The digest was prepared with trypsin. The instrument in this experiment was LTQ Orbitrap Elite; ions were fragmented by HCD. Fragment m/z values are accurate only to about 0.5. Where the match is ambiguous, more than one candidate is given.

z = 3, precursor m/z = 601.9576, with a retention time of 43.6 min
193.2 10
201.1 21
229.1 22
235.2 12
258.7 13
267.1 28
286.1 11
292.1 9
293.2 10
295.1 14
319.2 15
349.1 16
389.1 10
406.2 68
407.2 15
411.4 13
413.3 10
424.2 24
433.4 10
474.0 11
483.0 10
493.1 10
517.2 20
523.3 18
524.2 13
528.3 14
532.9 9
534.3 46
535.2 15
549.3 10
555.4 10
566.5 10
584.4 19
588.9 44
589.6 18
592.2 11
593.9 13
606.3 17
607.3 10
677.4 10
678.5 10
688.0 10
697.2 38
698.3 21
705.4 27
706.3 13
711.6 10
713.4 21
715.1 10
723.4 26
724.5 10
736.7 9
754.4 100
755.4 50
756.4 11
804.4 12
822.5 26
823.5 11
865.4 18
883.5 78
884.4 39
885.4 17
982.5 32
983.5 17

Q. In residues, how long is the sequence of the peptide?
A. Residues: 16.

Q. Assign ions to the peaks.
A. y3 +SGR 319.2 | y4 +S 406.2 | y5 +Q 534.3 | y6 +Y 697.2 | y7 +G 754.4 | y8 +E 883.5 | y9 +V 982.5 | b2 +MY 295.1 | b3 +E 424.2 | b4 +V 523.3 | b6 +SL 723.4 | b7 +V 822.5 | y11-18^2 588.9 | b6-18 705.4 | b7-18 804.4 | y4 M+1 407.2 | y5 M+1 535.2 | y6 M+1 698.3 | b6-18 M+1 706.3 | b6 M+1 724.5 | y7 M+1 755.4 | b7 M+1 823.5 | y8 M+1 884.4 | y9 M+1 983.5

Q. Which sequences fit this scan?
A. MYEVSLVVEGYQSSGR (confidence 99%)

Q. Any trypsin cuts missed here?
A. Zero.

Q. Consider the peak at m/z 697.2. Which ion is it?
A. Peak at m/z 697.2, assigned y6: the last 6 residues (YQSSGR), charge 1+.

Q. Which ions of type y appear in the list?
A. y3, y4, y5, y6, y7, y8 and y9.

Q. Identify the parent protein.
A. Endo-1,4-beta-xylanase (Ccel_0750, B8I7X1, Ruminiclostridium cellulolyticum), residues 202 to 217.